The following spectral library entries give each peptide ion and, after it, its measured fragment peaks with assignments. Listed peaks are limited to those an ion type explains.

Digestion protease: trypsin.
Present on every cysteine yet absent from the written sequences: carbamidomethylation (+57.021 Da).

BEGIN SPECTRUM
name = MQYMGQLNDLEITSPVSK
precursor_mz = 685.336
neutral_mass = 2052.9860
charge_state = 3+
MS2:
147.113; 6 "y1"
169.133; 10 "internal PV-CO"
186.088; 9 "internal GQ"
189.086; 3 "internal TS"
197.128; 26 "internal PV"
201.123; 9 "internal DL-CO"
202.083; 4 "internal ND-CO"
215.139; 19 "internal IT"
216.135; 9 "y2-H2O"
228.134; 7 "internal LN"
229.118; 6 "internal DL"
230.077; 18 "internal ND"
234.144; 48 "y2"
243.080; 9 "b2-NH3"
243.133; 8 "internal LE"
260.106; 76 "b2"
266.150; 7 "internal SPV-H2O"
267.116; 4 "internal YM-CO"
284.161; 10 "internal SPV"
295.112; 4 "internal YM"
317.127; 9 "internal MGQ"
343.160; 24 "internal LND"
406.145; 6 "b3-NH3"
423.169; 56 "b3"
430.209; 10 "internal MGQL"
430.265; 100 "y4"
517.296; 60 "y5"
554.214; 5 "b4"
618.346; 98 "y6"
722.267; 8 "b6-NH3"
731.429; 79 "y7"
739.293; 29 "b6"
842.463; 9 "y8-H2O"
852.372; 16 "b7"
860.473; 80 "y8"
1081.451; 17 "b9"
1088.586; 7 "y10"
END SPECTRUM
Est. probability: 99%